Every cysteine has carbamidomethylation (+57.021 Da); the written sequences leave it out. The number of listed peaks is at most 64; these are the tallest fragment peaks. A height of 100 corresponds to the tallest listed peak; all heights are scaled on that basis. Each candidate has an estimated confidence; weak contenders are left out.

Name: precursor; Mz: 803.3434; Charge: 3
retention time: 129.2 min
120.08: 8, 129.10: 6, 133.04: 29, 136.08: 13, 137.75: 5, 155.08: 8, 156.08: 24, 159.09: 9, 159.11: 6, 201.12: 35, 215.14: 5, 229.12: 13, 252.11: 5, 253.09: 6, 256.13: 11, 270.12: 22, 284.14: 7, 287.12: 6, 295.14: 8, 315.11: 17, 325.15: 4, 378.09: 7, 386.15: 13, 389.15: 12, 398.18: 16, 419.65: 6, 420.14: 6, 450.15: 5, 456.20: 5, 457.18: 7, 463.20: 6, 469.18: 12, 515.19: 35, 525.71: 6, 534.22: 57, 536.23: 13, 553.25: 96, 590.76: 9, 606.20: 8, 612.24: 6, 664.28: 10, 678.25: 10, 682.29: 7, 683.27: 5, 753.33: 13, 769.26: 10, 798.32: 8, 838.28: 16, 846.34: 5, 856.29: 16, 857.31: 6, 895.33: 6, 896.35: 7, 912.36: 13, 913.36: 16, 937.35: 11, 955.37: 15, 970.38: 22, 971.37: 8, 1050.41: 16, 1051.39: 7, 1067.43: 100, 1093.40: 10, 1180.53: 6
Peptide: DLCGCYSVSSVLPGCAEPWNH
Confidence: 99%
Other possibilities: none found
Modified residues: only the fixed ones | Calculated monoisotopic mass: 2407.0031 Da | Mass error: +2.2 ppm | Explained intensity: 81% | Cleavages seen: 16 of 20 | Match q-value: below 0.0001 | From protein: Immunoglobulin heavy constant alpha 1 (IGHA1, P01876) | Precursor neutral mass: 2407.008 Da | Cleavage: one end was not made by the enzyme | Order not shown by the fragments: D1-L2, G4-C5, S9-V11
Explained peaks: 1067.43 y9 | 553.25 y4 | 534.22 y9++ | 201.12 a2 | 515.19 internal-PGCAE | 133.04 C(cam) immonium | 156.08 y1 | 970.38 y8 | 270.12 y2 | 315.11 internal-PGC | 398.18 internal-PWN | 856.29 b7 | 1050.41 y9-NH3 | 913.36 y7 | 838.28 b7-H2O | 955.37 b8 | 536.23 y4-NH3 | 753.33 y6 | 136.08 Y immonium | 229.12 b2 | 386.15 internal-PGCA | 389.15 b3 | 937.35 b8-H2O | 664.28 y5-H2O | 769.26 b6 | 590.76 y10++ | 159.09 W immonium | 155.08 internal-PG | 606.20 b5 | 378.09 internal-CGC | 682.29 y5 | 457.18 y7++ | 284.14 internal-PW | 1180.53 y10 | 253.09 y2-NH3 | 525.71 y9-NH3++ | 612.24 internal-PGCAEP | 456.20 y3 | 252.11 y2-H2O

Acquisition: Derived from Homo sapiens. Digestion: trypsin. MS2 spectra: HCD, acquired on LTQ Orbitrap Elite.